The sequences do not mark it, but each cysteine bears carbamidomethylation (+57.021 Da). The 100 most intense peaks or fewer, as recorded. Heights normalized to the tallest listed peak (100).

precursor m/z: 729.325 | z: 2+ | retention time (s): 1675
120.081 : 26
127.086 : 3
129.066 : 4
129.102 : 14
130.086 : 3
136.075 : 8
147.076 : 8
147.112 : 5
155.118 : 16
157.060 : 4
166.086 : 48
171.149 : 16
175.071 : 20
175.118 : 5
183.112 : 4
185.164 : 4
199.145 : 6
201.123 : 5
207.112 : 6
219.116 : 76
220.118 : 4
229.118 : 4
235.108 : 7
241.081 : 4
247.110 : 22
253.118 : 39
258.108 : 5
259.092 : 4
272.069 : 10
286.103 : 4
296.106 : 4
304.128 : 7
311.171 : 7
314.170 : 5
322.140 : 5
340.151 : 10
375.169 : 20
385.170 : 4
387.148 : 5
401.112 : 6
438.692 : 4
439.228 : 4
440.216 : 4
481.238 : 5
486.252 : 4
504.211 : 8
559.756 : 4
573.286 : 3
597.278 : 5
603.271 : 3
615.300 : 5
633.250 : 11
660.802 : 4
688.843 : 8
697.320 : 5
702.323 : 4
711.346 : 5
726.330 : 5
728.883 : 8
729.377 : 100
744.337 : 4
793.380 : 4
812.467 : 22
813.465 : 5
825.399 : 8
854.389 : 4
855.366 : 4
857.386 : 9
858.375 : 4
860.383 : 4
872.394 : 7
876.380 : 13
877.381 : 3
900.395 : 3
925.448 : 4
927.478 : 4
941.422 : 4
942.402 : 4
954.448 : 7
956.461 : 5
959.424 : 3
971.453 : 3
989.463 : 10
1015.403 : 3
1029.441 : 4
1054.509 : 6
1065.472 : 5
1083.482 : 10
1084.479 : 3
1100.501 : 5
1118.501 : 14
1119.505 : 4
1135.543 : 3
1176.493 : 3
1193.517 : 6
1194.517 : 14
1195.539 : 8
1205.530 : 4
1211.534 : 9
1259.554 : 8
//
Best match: M[+15.9949]VQEEKDLESSF - 99%
Chemical formula: C61H96N14O25S
Explained intensity: 55%
Termini: one end was not made by the enzyme
Order not shown by the fragments: M1-V2, K6-D7
Ion assignments:
120.08 Imm-F
147.08 int. SS-CO
157.06 int. SS-H2O
166.09 y_1+
175.07 int. SS
183.11 b_2-CH4SO+
201.12 int. DL-CO
219.12 a_2+
220.12 a_2+ 13C
229.12 int. DL
235.11 y_2-H2O+
241.08 int. EE-H2O
247.11 b_2+
253.12 y_2+
258.11 int. QE
259.09 int. EE
311.17 b_3-CH4SO+
322.14 y_3-H2O+
340.15 y_3+
375.17 b_3+
387.15 int. QEE
438.69 b_7++
440.22 b_4-CH4SO+
486.25 int. EKDL
504.21 b_4+
559.76 b_9++
603.27 b_10++
633.25 b_5+
825.40 y_7+
858.38 b_7-H2O+
876.38 b_7+
877.38 b_7+ 13C
954.45 y_8+
971.45 b_8-H2O+
989.46 b_8+
1054.51 b_9-CH4SO+
1065.47 y_9-H2O+
1083.48 y_9+
1084.48 y_9+ 13C
1100.50 b_9-H2O+
1118.50 b_9+
1119.51 b_9+ 13C
1193.52 y_10-H2O+
1194.52 y_10-NH3+
1205.53 b_10+
1211.53 y_10+

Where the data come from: The enzyme used for digestion was trypsin. Spectra were acquired by HCD fragmentation.